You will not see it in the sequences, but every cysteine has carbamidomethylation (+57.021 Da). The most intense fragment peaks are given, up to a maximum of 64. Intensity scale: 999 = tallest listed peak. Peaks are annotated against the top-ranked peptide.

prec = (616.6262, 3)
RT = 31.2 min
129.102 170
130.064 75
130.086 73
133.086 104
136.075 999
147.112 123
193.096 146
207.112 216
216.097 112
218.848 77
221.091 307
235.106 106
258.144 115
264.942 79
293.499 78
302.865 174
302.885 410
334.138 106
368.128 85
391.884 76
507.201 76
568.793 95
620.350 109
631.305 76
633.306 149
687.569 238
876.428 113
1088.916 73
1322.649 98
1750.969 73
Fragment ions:
147.112,y1 +K
633.306,y5
876.428,y7 +DK
568.793,y9^2 +FI
1322.649,y11 +GE
221.091,b2 +YG
129.102,y1-H2O
130.086,y1-NH3
258.144,y2-H2O
193.096,a2
207.112,internal-SF-CO
216.097,internal-GAS
235.106,internal-SF
334.138,internal-FGE
136.075,immonium Y
Best candidate: YGASFGEFIDKLN(deam)EEK (0.85)
Molecular formula: C84H122N18O29
Monoisotopic mass: 1846.8625 Da
Mass error: -3.1 ppm
Bonds covered: 6 of 15
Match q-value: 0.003
Order not fixed by the main ion series: Y1-G2, A3-F5, G6-E7, F8-I9, D10-K11, L12-E15

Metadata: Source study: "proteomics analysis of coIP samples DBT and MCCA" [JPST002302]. Sample origin: Mus musculus. Sample details: genotype: wild type; treatment: anti-DBT antibody pull-down. The protease used was trypsin. Fragmentation was carried out by HCD, with Q Exactive as the instrument.